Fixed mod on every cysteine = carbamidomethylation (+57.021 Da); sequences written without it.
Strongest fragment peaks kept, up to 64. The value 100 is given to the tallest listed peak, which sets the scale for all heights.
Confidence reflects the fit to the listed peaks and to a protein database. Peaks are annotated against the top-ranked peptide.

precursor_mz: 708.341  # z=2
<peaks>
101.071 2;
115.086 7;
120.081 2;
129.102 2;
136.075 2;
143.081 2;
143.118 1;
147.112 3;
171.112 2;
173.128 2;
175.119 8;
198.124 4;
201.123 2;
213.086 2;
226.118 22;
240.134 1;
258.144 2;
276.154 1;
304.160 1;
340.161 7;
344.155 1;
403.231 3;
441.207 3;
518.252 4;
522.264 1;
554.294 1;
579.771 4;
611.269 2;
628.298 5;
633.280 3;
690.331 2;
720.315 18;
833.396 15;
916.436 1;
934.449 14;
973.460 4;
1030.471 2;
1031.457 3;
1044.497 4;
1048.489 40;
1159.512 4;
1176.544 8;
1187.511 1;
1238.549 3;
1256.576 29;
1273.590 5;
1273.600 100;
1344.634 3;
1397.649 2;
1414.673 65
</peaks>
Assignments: imm Q = 101.071 | a2 = 115.086 | b2 = 143.081 | internal-LS-CO = 173.128 | y1 = 175.119 | internal-PQ-CO = 198.124 | internal-LS = 201.123 | internal-PQ = 226.118 | b3 = 240.134 | y2 = 304.160 | internal-PQN = 340.161 | internal-QNT = 344.155 | y3 = 403.231 | internal-PQNT = 441.207 | y4 = 518.252 | internal-PQNTL = 554.294 | y10-H2O²⁺ = 579.771 | y11-H2O²⁺ = 628.298 | y5 = 633.280 | y6 = 720.315 | y7 = 833.396 | y8-H2O = 916.436 | y8 = 934.449 | y9-H2O = 1030.471 | y9-NH3 = 1031.457 | y9 = 1048.489 | y10-NH3 = 1159.512 | y10 = 1176.544 | y11-NH3 = 1256.576 | y11 = 1273.600 | y12 = 1344.634
Candidate: AAPQNTLSDDVER (confidence 99%)
Mods: none
Calculated monoisotopic mass: 1414.6688 Da
Bond coverage: 12 of 12
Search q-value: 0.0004
Residues the ladder does not order: none

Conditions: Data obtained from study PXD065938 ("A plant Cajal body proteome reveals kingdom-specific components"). Derived from Nicotiana benthamiana. The digestion used trypsin. Fragments with a clear isotope pattern were recalculated as singly charged ions.